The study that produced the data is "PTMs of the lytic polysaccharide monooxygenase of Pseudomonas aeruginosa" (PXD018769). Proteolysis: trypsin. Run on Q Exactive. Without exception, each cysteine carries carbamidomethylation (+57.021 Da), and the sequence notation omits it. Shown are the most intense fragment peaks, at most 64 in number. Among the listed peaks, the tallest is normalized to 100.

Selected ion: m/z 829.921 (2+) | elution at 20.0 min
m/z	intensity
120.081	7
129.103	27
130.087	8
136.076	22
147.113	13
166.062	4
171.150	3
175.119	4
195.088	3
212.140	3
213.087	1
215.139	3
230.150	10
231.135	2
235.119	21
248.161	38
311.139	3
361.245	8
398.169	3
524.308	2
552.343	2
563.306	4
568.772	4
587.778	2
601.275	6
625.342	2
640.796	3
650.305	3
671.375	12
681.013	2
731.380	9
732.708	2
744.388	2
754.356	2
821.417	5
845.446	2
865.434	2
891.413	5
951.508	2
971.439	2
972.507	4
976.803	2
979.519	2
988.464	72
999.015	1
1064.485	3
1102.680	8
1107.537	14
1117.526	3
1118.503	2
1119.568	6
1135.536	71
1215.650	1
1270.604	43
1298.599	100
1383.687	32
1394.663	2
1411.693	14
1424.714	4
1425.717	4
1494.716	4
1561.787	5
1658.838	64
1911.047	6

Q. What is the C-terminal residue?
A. Lysine (K).

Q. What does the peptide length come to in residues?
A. 13 amino acid residues.

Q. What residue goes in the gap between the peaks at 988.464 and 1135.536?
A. A difference of 147.072 is observed; it matches phenylalanine (F), residue mass 147.068.

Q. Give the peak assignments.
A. {"y1": 147.113, "y2": 248.161, "y3": 361.245, "y4": 524.308, "y5": 671.375, "y11": 1424.714, "y12": 1561.787, "b2": 235.119, "b5": 563.306, "b8": 988.464, "b9": 1135.536, "b10": 1298.599, "b11": 1411.693, "y1-H2O": 129.103, "y1-NH3": 130.087, "y2-H2O": 230.150, "y2-NH3": 231.135, "b8-NH3": 971.439, "b9-H2O": 1117.526, "b9-NH3": 1118.503, "b10-H2O^2+": 640.796, "b11-NH3": 1394.663, "b12-H2O": 1494.716, "a9": 1107.537, "a10": 1270.604, "a11": 1383.687, "parent": 1658.838, "int(IT)": 215.139, "int(YF)": 311.139, "Imm-F": 120.081, "Imm-Y": 136.076, "y11 M+1": 1425.717}

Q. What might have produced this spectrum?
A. PHATRYFDFYITK, 98%

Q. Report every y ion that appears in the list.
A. y1, y2, y3, y4, y5, y11 and y12.

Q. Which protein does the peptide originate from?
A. Chitin-binding protein CbpD (cbpD, Q9I589), residues 128 to 140.